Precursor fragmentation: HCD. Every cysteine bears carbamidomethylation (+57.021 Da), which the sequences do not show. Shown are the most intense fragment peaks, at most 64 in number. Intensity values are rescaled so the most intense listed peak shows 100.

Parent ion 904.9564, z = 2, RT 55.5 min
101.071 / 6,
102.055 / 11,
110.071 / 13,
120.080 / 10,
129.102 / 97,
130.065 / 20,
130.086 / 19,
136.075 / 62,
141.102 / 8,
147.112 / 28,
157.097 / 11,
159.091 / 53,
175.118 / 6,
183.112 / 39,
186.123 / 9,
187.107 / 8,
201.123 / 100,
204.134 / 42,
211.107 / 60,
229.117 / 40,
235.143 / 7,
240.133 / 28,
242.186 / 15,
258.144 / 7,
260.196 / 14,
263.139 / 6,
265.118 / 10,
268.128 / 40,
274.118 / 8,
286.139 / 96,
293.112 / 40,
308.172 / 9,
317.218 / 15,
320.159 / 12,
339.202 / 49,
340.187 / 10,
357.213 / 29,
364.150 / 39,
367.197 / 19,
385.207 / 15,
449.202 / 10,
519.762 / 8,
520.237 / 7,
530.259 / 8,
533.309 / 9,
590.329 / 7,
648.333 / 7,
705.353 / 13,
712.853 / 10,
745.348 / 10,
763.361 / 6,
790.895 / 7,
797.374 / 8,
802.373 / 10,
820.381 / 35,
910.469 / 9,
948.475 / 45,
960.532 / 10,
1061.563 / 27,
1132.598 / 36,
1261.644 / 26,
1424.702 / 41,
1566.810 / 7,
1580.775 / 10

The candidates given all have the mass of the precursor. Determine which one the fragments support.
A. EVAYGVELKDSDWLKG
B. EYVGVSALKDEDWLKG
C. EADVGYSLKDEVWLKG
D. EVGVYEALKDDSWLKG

(D)

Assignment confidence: very high, 99%
Fragment matches:
204.13	y2
317.22	y3
590.33	y5
705.35	y6
820.38	y7
948.48	y8
1061.56	y9
1132.60	y10
1261.64	y11
1424.70	y12
712.85	y12++
790.90	y14++
229.12	b2
286.14	b3
385.21	b4
186.12	y2-H2O
187.11	y2-NH3
802.37	y7-H2O
211.11	b2-H2O
268.13	b3-H2O
367.20	b4-H2O
530.26	b5-H2O
102.06	a1
201.12	a2
258.14	a3
357.21	a4
129.10	internal-VG-CO
157.10	internal-VG
235.14	internal-VY-CO
242.19	internal-LK
263.14	internal-VY
265.12	internal-YE-CO
274.12	internal-SW
293.11	internal-YE
320.16	internal-GVY
364.15	internal-YEA
449.20	internal-GVYE
136.08	imm(Y)
159.09	imm(W)